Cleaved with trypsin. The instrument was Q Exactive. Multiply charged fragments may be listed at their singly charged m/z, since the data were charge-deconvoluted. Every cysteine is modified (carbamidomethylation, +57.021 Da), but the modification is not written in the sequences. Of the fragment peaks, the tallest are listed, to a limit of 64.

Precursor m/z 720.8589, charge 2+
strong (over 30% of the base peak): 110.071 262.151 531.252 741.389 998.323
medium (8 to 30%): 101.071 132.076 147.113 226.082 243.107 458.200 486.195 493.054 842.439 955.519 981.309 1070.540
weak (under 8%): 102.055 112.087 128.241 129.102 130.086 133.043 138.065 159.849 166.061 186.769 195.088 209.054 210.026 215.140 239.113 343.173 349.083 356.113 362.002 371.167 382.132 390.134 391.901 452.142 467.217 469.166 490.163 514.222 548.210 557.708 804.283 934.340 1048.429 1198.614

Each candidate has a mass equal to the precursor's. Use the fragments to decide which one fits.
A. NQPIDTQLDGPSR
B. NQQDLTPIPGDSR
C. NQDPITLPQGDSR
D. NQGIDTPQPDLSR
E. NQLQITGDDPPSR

Answer: B

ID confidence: 99%
What each peak is: y2 262.151, y5 531.252, y7 741.389, y8 842.439, y9 955.519, y10 1070.540, y11 1198.614, b2 243.107, b3 371.167, b4 486.195, y5-17 514.222, b2-17 226.082, b4-17 469.166, a3 343.173, a4 458.200, internal LT 215.140, imm Q 101.071, imm R-17 112.087